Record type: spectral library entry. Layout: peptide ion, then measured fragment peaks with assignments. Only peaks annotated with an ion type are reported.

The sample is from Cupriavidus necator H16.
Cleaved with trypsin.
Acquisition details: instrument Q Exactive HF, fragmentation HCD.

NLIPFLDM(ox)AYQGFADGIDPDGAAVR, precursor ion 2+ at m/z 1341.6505
m/z = 200.139 intensity = 26 ion = a2 / m/z = 217.134 intensity = 5 ion = int PF-CO / m/z = 228.134 intensity = 37 ion = b2 / m/z = 245.128 intensity = 9 ion = int PF / m/z = 274.187 intensity = 4 ion = y2
m/z = 341.218 intensity = 27 ion = b3 / m/z = 345.224 intensity = 6 ion = y3 / m/z = 358.212 intensity = 7 ion = int IPF / m/z = 473.240 intensity = 17 ion = int PFLD / m/z = 473.283 intensity = 32 ion = y5
m/z = 620.274 intensity = 5 ion = int PFLDM(ox) / m/z = 685.363 intensity = 100 ion = y7 / m/z = 691.312 intensity = 10 ion = int PFLDM(ox)A / m/z = 800.390 intensity = 23 ion = y8 / m/z = 970.495 intensity = 35 ion = y10
m/z = 1085.522 intensity = 13 ion = y11 / m/z = 1139.544 intensity = 8 ion = y22-CH4SO²⁺ / m/z = 1156.560 intensity = 18 ion = y12 / m/z = 1171.542 intensity = 25 ion = y22²⁺ / m/z = 1303.627 intensity = 8 ion = y13
m/z = 1360.650 intensity = 32 ion = y14 / m/z = 1471.685 intensity = 9 ion = y15-NH3 / m/z = 1488.708 intensity = 13 ion = y15 / m/z = 1651.773 intensity = 16 ion = y16 / m/z = 1722.810 intensity = 10 ion = y17
m/z = 1805.843 intensity = 4 ion = y18-CH4SO / m/z = 1869.835 intensity = 7 ion = y18 / m/z = 1920.876 intensity = 4 ion = y19-CH4SO / m/z = 1984.873 intensity = 8 ion = y19 / m/z = 2278.084 intensity = 12 ion = y22-CH4SO
m/z = 2342.084 intensity = 17 ion = y22
ID confidence: 99%

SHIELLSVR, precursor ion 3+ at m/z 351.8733
m/z = 84.045 intensity = 2 ion = imm. E-H2O / m/z = 86.097 intensity = 100 ion = imm. L/I / m/z = 102.055 intensity = 2 ion = imm. E / m/z = 110.072 intensity = 3 ion = imm. H / m/z = 158.093 intensity = 4 ion = y1-NH3
m/z = 159.113 intensity = 6 ion = int SV-CO / m/z = 175.119 intensity = 19 ion = y1 / m/z = 181.114 intensity = 2 ion = y3²⁺ / m/z = 187.108 intensity = 5 ion = int SV / m/z = 197.104 intensity = 1 ion = a2
m/z = 225.098 intensity = 21 ion = b2 / m/z = 237.656 intensity = 2 ion = y4²⁺ / m/z = 274.188 intensity = 7 ion = y2 / m/z = 338.183 intensity = 14 ion = b3 / m/z = 344.192 intensity = 2 ion = y3-NH3
m/z = 361.220 intensity = 62 ion = y3 / m/z = 439.230 intensity = 3 ion = a4 / m/z = 449.215 intensity = 2 ion = b4-H2O / m/z = 456.294 intensity = 4 ion = y4-H2O / m/z = 467.225 intensity = 32 ion = b4
m/z = 474.304 intensity = 12 ion = y4 / m/z = 552.315 intensity = 4 ion = a5 / m/z = 562.299 intensity = 2 ion = b5-H2O / m/z = 580.309 intensity = 17 ion = b5
ID confidence: 99%

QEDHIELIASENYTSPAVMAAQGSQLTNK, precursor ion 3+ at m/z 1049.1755
m/z = 256.129 intensity = 10 ion = int SPA / m/z = 261.156 intensity = 15 ion = y2 / m/z = 268.166 intensity = 20 ion = int PAV / m/z = 331.125 intensity = 11 ion = int SEN / m/z = 362.203 intensity = 24 ion = y3
m/z = 475.287 intensity = 16 ion = y4 / m/z = 623.278 intensity = 10 ion = b5 / m/z = 690.379 intensity = 10 ion = y6 / m/z = 708.369 intensity = 23 ion = y14²⁺ / m/z = 735.293 intensity = 13 ion = b6-NH3
m/z = 747.400 intensity = 56 ion = y7 / m/z = 752.321 intensity = 13 ion = b6 / m/z = 763.348 intensity = 11 ion = b13-NH3²⁺ / m/z = 771.857 intensity = 14 ion = b13²⁺ / m/z = 813.875 intensity = 11 ion = b14-NH3²⁺
m/z = 848.382 intensity = 22 ion = b7-NH3 / m/z = 856.893 intensity = 10 ion = b15-H2O²⁺ / m/z = 858.435 intensity = 16 ion = y8-NH3 / m/z = 865.405 intensity = 30 ion = b7 / m/z = 875.459 intensity = 30 ion = y8
m/z = 946.495 intensity = 60 ion = y9 / m/z = 961.466 intensity = 19 ion = b8-NH3 / m/z = 978.489 intensity = 54 ion = b8 / m/z = 1017.533 intensity = 63 ion = y10 / m/z = 1032.503 intensity = 14 ion = b9-NH3
m/z = 1148.573 intensity = 86 ion = y11 / m/z = 1247.636 intensity = 25 ion = y12 / m/z = 1265.602 intensity = 11 ion = b11 / m/z = 1318.682 intensity = 11 ion = y13 / m/z = 1362.622 intensity = 11 ion = b12-NH3
m/z = 1379.643 intensity = 13 ion = b12 / m/z = 1415.731 intensity = 100 ion = y14 / m/z = 1502.764 intensity = 36 ion = y15 / m/z = 1542.706 intensity = 14 ion = b13 / m/z = 1603.812 intensity = 22 ion = y16
m/z = 1643.755 intensity = 11 ion = b14 / m/z = 1712.777 intensity = 13 ion = b15-H2O / m/z = 1713.773 intensity = 17 ion = b15-NH3 / m/z = 1730.789 intensity = 14 ion = b15
ID confidence: 99%

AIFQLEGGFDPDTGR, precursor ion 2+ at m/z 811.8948
m/z = 120.081 intensity = 36 ion = imm. F / m/z = 157.134 intensity = 22 ion = a2 / m/z = 175.119 intensity = 3 ion = y1 / m/z = 185.129 intensity = 21 ion = b2 / m/z = 214.155 intensity = 3 ion = int QL-CO
m/z = 232.140 intensity = 5 ion = y2 / m/z = 242.150 intensity = 5 ion = int QL / m/z = 243.135 intensity = 3 ion = int LE / m/z = 276.134 intensity = 59 ion = int FQ / m/z = 332.197 intensity = 11 ion = b3
m/z = 333.188 intensity = 26 ion = y3 / m/z = 371.191 intensity = 3 ion = int QLE / m/z = 389.218 intensity = 13 ion = int IFQ / m/z = 432.260 intensity = 3 ion = a4 / m/z = 460.255 intensity = 17 ion = b4
m/z = 518.263 intensity = 3 ion = int FQLE / m/z = 545.268 intensity = 100 ion = y5 / m/z = 545.345 intensity = 6 ion = a5 / m/z = 556.312 intensity = 3 ion = b5-NH3 / m/z = 573.339 intensity = 7 ion = b5
m/z = 637.295 intensity = 6 ion = y12-H2O²⁺ / m/z = 660.295 intensity = 11 ion = y6 / m/z = 807.364 intensity = 7 ion = y7 / m/z = 864.384 intensity = 14 ion = y8 / m/z = 921.406 intensity = 63 ion = y9
m/z = 1032.438 intensity = 8 ion = y10-H2O / m/z = 1050.449 intensity = 59 ion = y10 / m/z = 1163.533 intensity = 43 ion = y11 / m/z = 1274.566 intensity = 5 ion = y12-NH3 / m/z = 1291.591 intensity = 7 ion = y12
m/z = 1438.660 intensity = 5 ion = y13
ID confidence: 99%